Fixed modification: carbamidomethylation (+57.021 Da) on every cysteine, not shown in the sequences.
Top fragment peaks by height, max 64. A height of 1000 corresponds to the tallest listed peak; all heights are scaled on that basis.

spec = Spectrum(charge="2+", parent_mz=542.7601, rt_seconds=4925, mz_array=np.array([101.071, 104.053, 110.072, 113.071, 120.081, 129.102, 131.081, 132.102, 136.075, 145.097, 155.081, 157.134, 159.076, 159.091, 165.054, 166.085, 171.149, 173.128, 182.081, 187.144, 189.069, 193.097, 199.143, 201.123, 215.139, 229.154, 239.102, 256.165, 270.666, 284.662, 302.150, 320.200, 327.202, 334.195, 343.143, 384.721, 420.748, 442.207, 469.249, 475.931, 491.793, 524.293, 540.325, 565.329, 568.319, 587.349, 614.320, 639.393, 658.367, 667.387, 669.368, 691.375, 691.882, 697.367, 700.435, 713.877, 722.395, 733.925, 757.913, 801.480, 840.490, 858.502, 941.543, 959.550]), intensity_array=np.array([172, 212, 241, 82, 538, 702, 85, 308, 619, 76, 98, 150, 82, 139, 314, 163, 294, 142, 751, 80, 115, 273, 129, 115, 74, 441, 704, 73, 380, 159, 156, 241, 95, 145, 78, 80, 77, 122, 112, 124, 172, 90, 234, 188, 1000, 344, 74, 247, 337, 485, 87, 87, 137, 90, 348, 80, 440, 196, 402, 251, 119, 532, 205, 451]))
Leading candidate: VVGAMTVGMGY (firm)
Mods: none | Precursor error: -3.4 ppm | Intensity explained: 19% | Cleavages seen: 5 of 10 | Protein match: HIG1 domain family member 1A, mitochondrial (HIGD1A, Q9Y241) | Protein's organism: Homo sapiens
Annotation:
182.081,y1
239.102,y2
136.075,imm. Y
171.149,a2
104.053,imm. M
199.143,b2
327.202,b4
697.367,b8-H2O
256.165,b3

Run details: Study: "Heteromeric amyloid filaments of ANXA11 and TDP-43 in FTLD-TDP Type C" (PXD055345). The analysed material came from Homo sapiens. Recorded for this sample: material: prefrontal cortex, sarkosyl-insoluble filament extract; clinical group: FTLD-TDP type C; extract: sarkosyl-insoluble, chymotrypsin digest; fraction: 4. The protease here was chymotrypsin. Recorded with HCD fragmentation (instrument: Q Exactive Plus).